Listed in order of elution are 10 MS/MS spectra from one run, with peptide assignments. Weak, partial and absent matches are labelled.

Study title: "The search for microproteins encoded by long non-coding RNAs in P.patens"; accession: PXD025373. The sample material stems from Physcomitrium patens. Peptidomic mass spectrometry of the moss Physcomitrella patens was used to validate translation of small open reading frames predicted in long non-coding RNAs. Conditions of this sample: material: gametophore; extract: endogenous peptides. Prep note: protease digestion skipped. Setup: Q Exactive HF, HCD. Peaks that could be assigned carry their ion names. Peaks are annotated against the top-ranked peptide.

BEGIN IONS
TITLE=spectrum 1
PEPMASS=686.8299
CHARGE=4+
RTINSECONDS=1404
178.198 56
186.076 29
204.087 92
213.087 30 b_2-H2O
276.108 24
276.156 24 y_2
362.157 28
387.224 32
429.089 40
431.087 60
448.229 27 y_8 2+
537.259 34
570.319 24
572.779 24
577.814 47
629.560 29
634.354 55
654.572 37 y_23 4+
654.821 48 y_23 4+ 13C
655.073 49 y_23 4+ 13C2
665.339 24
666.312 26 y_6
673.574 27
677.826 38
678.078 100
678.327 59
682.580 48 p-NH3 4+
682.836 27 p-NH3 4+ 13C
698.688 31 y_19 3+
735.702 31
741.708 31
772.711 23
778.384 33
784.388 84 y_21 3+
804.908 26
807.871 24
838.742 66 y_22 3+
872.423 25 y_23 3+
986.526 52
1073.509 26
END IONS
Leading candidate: [+42.0106]-STYEQTKEQAGQKAQETKGFGEEK (good, 90%)
Bond coverage: 7 of 23
From protein: Uncharacterized protein (LOC112289950, A9SU25)
Taxon: Physcomitrium patens
Observed mass: 2743.290 Da
Residues the ladder does not order: E4-Q5, T6-E16, T17-K18, G19-E22, E23-K24

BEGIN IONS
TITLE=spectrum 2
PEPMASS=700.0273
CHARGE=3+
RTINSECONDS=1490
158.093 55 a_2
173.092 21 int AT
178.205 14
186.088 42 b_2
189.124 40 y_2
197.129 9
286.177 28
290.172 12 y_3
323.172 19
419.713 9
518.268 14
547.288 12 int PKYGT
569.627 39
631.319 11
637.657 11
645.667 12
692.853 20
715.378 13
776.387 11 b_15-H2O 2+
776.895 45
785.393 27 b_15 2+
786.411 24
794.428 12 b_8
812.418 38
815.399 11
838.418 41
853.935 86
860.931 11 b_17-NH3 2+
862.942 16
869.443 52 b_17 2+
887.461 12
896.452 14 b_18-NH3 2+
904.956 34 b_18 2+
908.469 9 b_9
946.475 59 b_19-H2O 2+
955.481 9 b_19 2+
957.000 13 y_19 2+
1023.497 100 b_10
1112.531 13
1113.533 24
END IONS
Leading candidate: NAPGQRAVNDPKYGTPAATAV (good, 90%)
Bond coverage: 8 of 20
From protein: Uncharacterized protein (LOC112281375, A9SPV7)
Taxon: Physcomitrium patens
Observed mass: 2097.060 Da
Residues the ladder does not order: N1-A2, P3-V8, P11-T15, P16-A17, A20-V21

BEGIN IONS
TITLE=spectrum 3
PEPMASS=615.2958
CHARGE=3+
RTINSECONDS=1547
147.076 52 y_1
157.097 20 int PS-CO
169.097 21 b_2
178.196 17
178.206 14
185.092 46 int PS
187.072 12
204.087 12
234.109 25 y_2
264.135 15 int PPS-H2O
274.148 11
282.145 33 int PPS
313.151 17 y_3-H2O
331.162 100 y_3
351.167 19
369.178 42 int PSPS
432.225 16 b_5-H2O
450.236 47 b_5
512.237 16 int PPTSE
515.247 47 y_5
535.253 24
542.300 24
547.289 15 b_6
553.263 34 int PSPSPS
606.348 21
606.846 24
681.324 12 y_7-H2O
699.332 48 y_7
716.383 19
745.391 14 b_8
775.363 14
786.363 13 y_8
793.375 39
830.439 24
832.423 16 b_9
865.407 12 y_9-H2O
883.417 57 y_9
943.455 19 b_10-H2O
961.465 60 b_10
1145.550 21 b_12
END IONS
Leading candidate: PAPPSPPTSEPSPSPSPSQ (firm, 99%)
Bond coverage: 12 of 18
From protein: Uncharacterized protein (LOC112278943, A0A2K1L338)
Taxon: Physcomitrium patens
Observed mass: 1842.866 Da
Residues the ladder does not order: P1-A2, P3-S5, P7-T8, P13-S14, P15-S16

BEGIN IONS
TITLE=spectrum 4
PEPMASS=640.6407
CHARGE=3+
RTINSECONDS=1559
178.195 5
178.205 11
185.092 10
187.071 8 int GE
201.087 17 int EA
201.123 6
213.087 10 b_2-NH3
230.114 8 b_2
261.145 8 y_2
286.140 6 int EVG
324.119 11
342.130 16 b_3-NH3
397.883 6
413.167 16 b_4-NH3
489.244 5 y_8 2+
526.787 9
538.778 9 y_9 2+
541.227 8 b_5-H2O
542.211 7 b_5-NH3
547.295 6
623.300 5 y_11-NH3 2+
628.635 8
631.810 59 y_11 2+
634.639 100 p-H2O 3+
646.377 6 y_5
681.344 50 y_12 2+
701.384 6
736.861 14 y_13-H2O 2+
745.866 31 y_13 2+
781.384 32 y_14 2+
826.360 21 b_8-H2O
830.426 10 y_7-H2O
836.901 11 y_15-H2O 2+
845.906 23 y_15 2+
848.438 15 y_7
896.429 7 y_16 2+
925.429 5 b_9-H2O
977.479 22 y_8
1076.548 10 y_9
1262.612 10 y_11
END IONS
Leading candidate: QTEAEVGEVESDKKELE (firm, 99%)
Bond coverage: 11 of 16
From protein: Uncharacterized protein (LOC112291213, A0A2K1JGM8)
Taxon: Physcomitrium patens
Observed mass: 1918.900 Da
Residues the ladder does not order: G7-E8, S11-D12, K13-E15, L16-E17

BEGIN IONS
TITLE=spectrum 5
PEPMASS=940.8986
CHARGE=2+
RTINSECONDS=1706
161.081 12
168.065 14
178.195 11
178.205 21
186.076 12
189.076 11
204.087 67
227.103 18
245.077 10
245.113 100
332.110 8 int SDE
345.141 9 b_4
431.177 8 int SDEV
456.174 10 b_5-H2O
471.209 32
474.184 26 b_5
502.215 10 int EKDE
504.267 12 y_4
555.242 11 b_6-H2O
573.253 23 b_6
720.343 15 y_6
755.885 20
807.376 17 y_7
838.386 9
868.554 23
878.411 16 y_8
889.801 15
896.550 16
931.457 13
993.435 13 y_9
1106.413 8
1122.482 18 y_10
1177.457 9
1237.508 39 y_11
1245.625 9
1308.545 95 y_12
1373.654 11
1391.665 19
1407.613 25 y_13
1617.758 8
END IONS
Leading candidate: AASDEVADEDASSEKDEL (firm, 99%)
Bond coverage: 10 of 17
From protein: Endoplasmin homolog (LOC112291538, A9SVT7)
Taxon: Physcomitrium patens
Observed mass: 1879.783 Da
Residues the ladder does not order: A1-D4, S13-E14, K15-L18

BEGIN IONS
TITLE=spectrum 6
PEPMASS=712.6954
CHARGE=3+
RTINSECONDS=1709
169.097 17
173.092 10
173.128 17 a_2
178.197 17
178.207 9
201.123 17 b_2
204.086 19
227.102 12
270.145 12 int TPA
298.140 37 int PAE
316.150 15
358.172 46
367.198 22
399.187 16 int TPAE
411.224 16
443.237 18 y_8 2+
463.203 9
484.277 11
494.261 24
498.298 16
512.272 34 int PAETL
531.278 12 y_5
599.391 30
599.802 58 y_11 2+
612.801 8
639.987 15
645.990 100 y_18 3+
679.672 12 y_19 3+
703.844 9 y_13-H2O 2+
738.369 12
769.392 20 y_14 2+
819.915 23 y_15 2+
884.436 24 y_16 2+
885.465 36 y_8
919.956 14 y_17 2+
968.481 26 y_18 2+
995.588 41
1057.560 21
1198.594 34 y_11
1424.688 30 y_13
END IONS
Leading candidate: VTPAETLPEPSEPEKPKASE (good, 90%)
Bond coverage: 10 of 19
From protein: Uncharacterized protein (LOC112281545, A9TQB2)
Taxon: Physcomitrium patens
Observed mass: 2135.064 Da
Residues the ladder does not order: P8-E9, P10-E12, P13-K15, P16-E20

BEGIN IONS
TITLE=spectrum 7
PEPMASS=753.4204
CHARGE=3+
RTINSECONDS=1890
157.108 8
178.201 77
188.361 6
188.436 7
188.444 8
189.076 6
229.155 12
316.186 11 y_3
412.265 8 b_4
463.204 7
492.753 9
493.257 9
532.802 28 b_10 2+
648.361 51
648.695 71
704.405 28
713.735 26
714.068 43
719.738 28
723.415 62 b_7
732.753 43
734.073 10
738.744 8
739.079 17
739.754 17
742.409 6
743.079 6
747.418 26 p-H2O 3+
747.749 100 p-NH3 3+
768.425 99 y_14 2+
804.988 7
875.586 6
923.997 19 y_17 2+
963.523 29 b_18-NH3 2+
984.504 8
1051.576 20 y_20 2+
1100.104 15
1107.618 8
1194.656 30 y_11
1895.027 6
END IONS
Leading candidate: RAAIPVDNARPLQNVNGRPVT (good, 90%)
Bond coverage: 5 of 20
Observed mass: 2257.239 Da
Residues the ladder does not order: A2-I4, P5-D7, N8-R10, P11-R18, P19-T21

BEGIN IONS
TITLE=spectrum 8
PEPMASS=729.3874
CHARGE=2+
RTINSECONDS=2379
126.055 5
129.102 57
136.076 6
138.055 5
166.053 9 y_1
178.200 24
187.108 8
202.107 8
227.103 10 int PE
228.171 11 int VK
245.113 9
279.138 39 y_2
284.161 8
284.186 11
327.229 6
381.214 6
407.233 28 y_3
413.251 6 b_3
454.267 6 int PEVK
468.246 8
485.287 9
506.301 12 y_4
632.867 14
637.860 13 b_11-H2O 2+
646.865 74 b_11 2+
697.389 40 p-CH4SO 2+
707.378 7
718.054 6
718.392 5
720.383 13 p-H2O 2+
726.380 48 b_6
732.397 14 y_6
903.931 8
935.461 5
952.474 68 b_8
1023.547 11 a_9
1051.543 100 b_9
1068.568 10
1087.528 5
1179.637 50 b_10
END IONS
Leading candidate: [+42.0106]-TIRSPEPEVKIM[+15.9949] (firm, 99%)
Bond coverage: 6 of 11
From protein: Photosystem I P700 chlorophyll a apoprotein A1 (psaA, Q8MFA3)
Taxon: Physcomitrium patens
Observed mass: 1456.760 Da
Residues the ladder does not order: T1-R3, S4-E6, P7-E8

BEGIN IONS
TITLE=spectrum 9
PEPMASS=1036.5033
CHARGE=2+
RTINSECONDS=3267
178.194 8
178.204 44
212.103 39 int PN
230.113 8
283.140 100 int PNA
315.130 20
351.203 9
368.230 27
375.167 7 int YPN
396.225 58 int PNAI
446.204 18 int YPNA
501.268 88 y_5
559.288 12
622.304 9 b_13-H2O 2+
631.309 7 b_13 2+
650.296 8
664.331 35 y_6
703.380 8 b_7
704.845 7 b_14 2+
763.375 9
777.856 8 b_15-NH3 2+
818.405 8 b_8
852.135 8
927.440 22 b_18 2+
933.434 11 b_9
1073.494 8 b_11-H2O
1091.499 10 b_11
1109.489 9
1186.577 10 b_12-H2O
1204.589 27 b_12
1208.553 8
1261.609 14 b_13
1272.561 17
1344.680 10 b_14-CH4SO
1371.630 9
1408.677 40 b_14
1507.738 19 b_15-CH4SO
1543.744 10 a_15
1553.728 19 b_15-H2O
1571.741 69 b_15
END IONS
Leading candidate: VTVKM[+15.9949]GADDGTLGFYPNAIS (good, 90%)
Bond coverage: 9 of 19
From protein: Plastocyanin (LOC112274486, A9RT82)
Taxon: Physcomitrium patens
Observed mass: 2070.992 Da
Residues the ladder does not order: V1-A7, G10-T11, P16-A18, I19-S20

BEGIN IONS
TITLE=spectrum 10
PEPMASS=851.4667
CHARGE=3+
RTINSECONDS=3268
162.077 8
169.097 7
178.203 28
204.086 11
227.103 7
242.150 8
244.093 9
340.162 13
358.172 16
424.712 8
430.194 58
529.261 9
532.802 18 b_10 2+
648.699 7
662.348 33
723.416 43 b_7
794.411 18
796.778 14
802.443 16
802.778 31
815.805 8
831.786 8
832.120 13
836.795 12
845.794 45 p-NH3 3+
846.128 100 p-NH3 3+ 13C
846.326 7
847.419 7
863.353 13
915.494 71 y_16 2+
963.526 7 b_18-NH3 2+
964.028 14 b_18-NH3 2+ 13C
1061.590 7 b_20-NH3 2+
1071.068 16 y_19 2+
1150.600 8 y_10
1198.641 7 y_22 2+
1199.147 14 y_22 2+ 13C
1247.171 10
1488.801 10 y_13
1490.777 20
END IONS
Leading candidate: RAAIPVDNARPLQNVNGRPVTFF (tentative, 60%)
Observed mass: 2551.378 Da